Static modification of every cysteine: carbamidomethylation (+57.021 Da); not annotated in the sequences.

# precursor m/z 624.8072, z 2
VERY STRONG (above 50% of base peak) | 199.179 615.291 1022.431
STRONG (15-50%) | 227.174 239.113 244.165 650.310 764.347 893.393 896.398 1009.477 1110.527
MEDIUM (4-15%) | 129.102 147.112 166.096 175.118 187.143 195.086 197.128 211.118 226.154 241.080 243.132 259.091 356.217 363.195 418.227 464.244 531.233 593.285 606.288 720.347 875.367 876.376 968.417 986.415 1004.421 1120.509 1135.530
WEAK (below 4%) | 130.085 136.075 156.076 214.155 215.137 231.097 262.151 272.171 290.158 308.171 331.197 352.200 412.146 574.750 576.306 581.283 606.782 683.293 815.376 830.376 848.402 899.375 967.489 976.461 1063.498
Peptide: LIEENGETTSR
Confidence in the match: near certain
Modified residues: none
Molecular formula: C50H85N15O22
Theoretical neutral mass: 1247.5994 Da
Intensity explained: 54%
Protein: FHA domain-containing protein (slmp-1, U4PEB6)
Residues: 261-271
Measured neutral mass: 1247.600 Da
Order not fixed by the main ion series: none
Matched peaks: y1 175.118, y2 262.151, y3 363.195, y4 464.244, y5 593.285, y6 650.310, y7 764.347, y8 893.393, y9 1022.431, y10 1135.530, b2 227.174, b3 356.217, y8-17 876.376, y9-18 1004.421, b5-18 581.283, a2 199.179, internal IE-28 215.137, internal ET 231.097, internal EE-18 241.080, internal IE 243.132, internal EE 259.091

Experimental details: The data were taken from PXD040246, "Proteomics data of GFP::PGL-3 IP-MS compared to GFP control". The biological source of the sample is Caenorhabditis elegans. Sample details: material: embryos; treatment: heat stress (26 °C); extract: GFP-Trap immunoprecipitation. The digesting enzyme was trypsin. The spectra come from Orbitrap Exploris 480, and fragmentation was by HCD.